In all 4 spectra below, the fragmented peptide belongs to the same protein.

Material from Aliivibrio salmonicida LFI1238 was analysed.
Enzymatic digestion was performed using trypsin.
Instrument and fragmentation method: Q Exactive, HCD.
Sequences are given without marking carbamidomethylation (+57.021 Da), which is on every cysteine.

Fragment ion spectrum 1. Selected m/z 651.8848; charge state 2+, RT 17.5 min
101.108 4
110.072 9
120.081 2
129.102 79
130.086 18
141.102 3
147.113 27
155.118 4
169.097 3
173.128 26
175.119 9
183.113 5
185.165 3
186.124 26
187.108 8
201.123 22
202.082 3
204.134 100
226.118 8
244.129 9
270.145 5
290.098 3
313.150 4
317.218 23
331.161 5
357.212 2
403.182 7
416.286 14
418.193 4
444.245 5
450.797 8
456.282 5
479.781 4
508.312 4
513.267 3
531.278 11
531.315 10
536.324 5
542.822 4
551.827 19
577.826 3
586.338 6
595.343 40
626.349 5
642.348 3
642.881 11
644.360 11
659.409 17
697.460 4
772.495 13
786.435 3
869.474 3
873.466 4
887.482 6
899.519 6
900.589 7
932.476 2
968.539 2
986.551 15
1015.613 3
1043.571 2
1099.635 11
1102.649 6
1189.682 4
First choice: ISSDKIKDVIGK 99%
Marked peaks: 204.134 y2 | 129.102 y1-H2O | 595.343 y11^2+ | 147.113 y1 | 186.124 y2-H2O | 173.128 a2 | 317.218 y3 | 201.123 b2 | 551.827 y10^2+ | 130.086 y1-NH3 | 659.409 y6 | 986.551 b9 | 416.286 y4 | 772.495 y7 | 642.881 p-H2O^2+ | 531.278 b5 | 644.360 b6 | 1099.635 b10 | 531.315 y5 | 244.129 internal-DK | 187.108 y2-NH3 | 450.797 y8^2+ | 403.182 b4 | 900.589 y8 | 1102.649 y10 | 887.482 b8 | 586.338 y11-H2O^2+ | 626.349 b6-H2O | 183.113 b2-H2O | 444.245 b8^2+ | 456.282 internal-IKDV | 331.161 internal-SDK | 270.145 b3-H2O | 101.108 immonium K | 542.822 y10-H2O^2+ | 418.193 internal-SSDK | 313.150 internal-SDK-H2O | 1189.682 y11 | 508.312 y9^2+ | 290.098 internal-SSD | 513.267 b5-H2O | 869.474 b8-H2O | 1015.613 y9 | 357.212 internal-DKI | 968.539 b9-H2O

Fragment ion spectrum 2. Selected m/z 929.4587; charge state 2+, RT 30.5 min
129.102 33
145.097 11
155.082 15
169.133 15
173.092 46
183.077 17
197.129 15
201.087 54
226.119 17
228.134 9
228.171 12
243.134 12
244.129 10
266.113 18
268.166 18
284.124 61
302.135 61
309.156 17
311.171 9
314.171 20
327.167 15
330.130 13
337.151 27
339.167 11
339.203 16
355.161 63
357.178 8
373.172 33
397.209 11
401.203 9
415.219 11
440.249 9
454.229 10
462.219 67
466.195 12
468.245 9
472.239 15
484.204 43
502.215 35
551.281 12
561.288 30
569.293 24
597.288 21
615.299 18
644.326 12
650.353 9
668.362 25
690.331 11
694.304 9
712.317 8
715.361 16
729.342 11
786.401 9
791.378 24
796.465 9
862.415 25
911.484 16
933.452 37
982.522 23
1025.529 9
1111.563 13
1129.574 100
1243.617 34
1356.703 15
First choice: EATAELNPVAATEVKDAE 99%
Marked peaks: 1129.574 y11 | 462.219 y4 | 355.161 b4-H2O | 302.135 b3 | 284.124 b3-H2O | 201.087 b2 | 173.092 a2 | 484.204 b5-H2O | 933.452 y9 | 502.215 b5 | 1243.617 y12 | 373.172 b4 | 561.288 y5 | 862.415 y8 | 569.293 internal-PVAATE | 791.378 y7 | 597.288 b6-H2O | 314.171 internal-AEL | 615.299 b6 | 268.166 internal-PVA | 183.077 b2-H2O | 339.203 internal-PVAA | 1356.703 y13 | 197.129 internal-PV | 169.133 internal-PV-CO | 472.239 internal-EVKD | 1111.563 y11-H2O | 228.171 internal-VK | 243.134 internal-EL | 415.219 internal-TAEL | 729.342 b7 | 690.331 y6 | 339.167 internal-ELN-H2O | 454.229 internal-ELNP | 244.129 internal-KD | 228.134 internal-LN | 401.203 internal-ATEV | 440.249 internal-PVAAT | 311.171 internal-NPV | 712.317 b7-NH3 | 357.178 internal-ELN

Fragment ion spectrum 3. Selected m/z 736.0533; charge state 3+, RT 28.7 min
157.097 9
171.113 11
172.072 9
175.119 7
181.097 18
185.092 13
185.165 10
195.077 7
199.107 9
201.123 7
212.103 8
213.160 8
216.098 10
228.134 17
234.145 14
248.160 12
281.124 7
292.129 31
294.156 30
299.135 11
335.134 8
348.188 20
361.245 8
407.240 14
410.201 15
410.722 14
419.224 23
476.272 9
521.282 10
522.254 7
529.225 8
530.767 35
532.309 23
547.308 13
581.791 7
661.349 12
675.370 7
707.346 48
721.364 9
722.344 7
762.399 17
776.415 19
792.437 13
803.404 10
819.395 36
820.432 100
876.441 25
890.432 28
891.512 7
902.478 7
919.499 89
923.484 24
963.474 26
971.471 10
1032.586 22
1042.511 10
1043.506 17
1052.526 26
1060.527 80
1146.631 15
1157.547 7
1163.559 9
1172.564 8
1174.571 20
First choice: VGHINGELVLNPSNTELANSK 99%
Marked peaks: 820.432 b8 | 919.499 b9 | 1060.527 y10 | 707.346 b7 | 530.767 y10^2+ | 294.156 b3 | 963.474 y9 | 876.441 y8 | 532.309 y5 | 419.224 y4 | 1032.586 b10 | 348.188 y3 | 1174.571 y11 | 1043.506 y10-NH3 | 762.399 y7 | 228.134 internal-IN | 1146.631 b11 | 407.240 b4 | 234.145 y2 | 410.722 b8^2+ | 792.437 a8 | 185.092 internal-PS | 661.349 y6 | 299.135 internal-NPS | 216.098 internal-NT | 185.165 internal-LV-CO | 1042.511 y10-H2O | 803.404 b8-NH3 | 521.282 b5 | 172.072 internal-NG | 157.097 b2 | 529.225 internal-PSNTE | 213.160 internal-LV | 212.103 internal-NP | 522.254 y10-NH3^2+ | 281.124 internal-NPS-H2O | 1157.547 y11-NH3 | 902.478 b9-NH3
Probable second peptide in the scan: GAYQEFTQADLTK (2+), giving 248.160 y2 | 292.129 b3 | 361.245 y3 | 476.272 y4 | 547.308 y5 | 675.370 y6 | 776.415 y7 | 923.484 y8 | 1052.526 y9

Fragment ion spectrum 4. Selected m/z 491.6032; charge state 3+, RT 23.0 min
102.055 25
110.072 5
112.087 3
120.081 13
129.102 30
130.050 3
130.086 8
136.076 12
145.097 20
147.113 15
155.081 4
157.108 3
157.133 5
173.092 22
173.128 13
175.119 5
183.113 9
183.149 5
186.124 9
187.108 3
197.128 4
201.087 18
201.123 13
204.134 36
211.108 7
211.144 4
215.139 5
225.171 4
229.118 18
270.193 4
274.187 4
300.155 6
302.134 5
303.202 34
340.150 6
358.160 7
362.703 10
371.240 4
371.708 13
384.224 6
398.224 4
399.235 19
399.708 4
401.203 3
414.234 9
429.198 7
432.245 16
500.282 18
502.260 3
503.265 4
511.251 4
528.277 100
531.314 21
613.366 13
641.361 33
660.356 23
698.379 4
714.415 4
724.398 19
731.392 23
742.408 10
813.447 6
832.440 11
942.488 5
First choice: RIEEITAEVEVGK 99%
Marked peaks: 528.277 b4 | 204.134 y2 | 303.202 y3 | 641.361 b5 | 129.102 y1-H2O | 102.055 immonium E | 731.392 y7 | 660.356 y6 | 173.092 internal-TA | 531.314 y5 | 145.097 internal-TA-CO | 399.235 b3 | 724.398 b6-H2O | 201.087 internal-AE | 229.118 internal-EV | 500.282 a4 | 432.245 y4 | 147.113 y1 | 613.366 a5 | 201.123 internal-EV-CO | 371.708 b6^2+ | 832.440 y8 | 742.408 b6 | 362.703 b6-H2O^2+ | 414.234 y4-H2O | 186.124 y2-H2O | 130.086 y1-NH3 | 211.108 internal-EV-H2O | 358.160 internal-EVE | 429.198 internal-AEVE | 813.447 b7 | 340.150 internal-EVE-H2O | 300.155 internal-AEV | 302.134 internal-TAE | 215.139 internal-IT | 942.488 b8 | 155.081 internal-TA-H2O | 270.193 b2 | 398.224 b7-H2O^2+ | 714.415 a6 | 197.128 internal-IT-H2O | 371.240 a3 | 511.251 b4-NH3 | 187.108 y2-NH3 | 112.087 immonium R-NH3 | 401.203 internal-TAEV

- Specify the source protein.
  Polyribonucleotide nucleotidyltransferase (pnp, B6ENE6).

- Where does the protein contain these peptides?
  VGHINGELVLNPSNTELANSK (155-175), ISSDKIKDVIGK (561-572), RIEEITAEVEVGK (612-624), EATAELNPVAATEVKDAE (692-709).

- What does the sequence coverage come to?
  The covered part amounts to 64 of 709 residues (9%).